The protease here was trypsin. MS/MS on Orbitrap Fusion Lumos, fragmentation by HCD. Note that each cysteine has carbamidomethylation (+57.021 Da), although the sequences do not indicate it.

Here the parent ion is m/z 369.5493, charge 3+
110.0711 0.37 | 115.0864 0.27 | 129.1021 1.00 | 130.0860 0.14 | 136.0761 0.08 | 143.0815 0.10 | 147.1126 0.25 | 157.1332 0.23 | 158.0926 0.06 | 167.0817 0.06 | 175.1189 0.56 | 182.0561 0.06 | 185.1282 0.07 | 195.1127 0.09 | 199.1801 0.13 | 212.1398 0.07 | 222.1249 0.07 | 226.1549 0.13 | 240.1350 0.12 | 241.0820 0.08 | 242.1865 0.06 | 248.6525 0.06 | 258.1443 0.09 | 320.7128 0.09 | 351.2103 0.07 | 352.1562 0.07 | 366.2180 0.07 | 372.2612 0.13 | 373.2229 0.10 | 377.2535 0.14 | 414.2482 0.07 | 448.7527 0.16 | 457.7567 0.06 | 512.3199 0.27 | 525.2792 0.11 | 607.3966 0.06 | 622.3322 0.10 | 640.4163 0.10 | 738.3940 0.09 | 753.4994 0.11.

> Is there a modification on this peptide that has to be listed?
Yes - phosphorylation on S7.

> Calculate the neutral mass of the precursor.
1105.626 Da, the result of (m/z minus 1.00728) times 3.

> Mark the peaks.
115.0864 a(2), 129.1021 y(1)-H2O, 130.0860 y(1)-NH3, 143.0815 b(2), 147.1126 y(1), 320.7128 y(6)-H3PO4++, 372.2612 y(3), 377.2535 y(7)-H3PO4++, 512.3199 y(5)-H3PO4, 640.4163 y(6)-H3PO4, 738.3940 y(6), 753.4994 y(7)-H3PO4

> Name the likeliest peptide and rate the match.
AAILKAS[+79.9663]PKK
Certainty: almost certain, 99%
Runners-up: none found

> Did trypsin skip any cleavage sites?
Missed sites: 2, after K5 and K9.